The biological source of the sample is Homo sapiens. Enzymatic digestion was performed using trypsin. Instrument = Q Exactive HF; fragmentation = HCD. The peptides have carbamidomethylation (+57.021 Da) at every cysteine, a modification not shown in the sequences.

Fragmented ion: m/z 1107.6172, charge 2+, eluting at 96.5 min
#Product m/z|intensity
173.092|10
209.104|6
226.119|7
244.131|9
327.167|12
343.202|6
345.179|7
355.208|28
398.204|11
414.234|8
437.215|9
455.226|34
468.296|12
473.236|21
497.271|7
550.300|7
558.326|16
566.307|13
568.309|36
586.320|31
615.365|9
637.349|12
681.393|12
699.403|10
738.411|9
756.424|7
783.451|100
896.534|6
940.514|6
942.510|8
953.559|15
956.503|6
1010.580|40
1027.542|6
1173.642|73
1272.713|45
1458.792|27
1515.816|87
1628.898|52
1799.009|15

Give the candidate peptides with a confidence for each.
TAATAGIIGWVYGGIPAFIHAK, 99%

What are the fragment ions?
mz,ion
355.208,y3 +HAK
468.296,y4 +I
615.365,y5 +F
783.451,y7 +PA
896.534,y8 +I
953.559,y9 +G
1010.580,y10 +G
1173.642,y11 +Y
1272.713,y12 +V
1458.792,y13 +W
1515.816,y14 +G
1628.898,y15 +I
1799.009,y17 +GI
173.092,b2 +TA
244.131,b3 +A
345.179,b4 +T
473.236,b6 +AG
586.320,b7 +I
699.403,b8 +I
756.424,b9 +G
942.510,b10 +W
226.119,b3-H2O
327.167,b4-H2O
398.204,b5-H2O
455.226,b6-H2O
568.309,b7-H2O
681.393,b8-H2O
738.411,b9-H2O
558.326,a7
209.104,int(HA)
566.307,int(PAFIH)
637.349,int(PAFIHA)

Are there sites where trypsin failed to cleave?
No missed cleavages.

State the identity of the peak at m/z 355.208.
The peak at m/z 355.208 belongs to y3, i.e. the last 3 residues (HAK), charge 1+.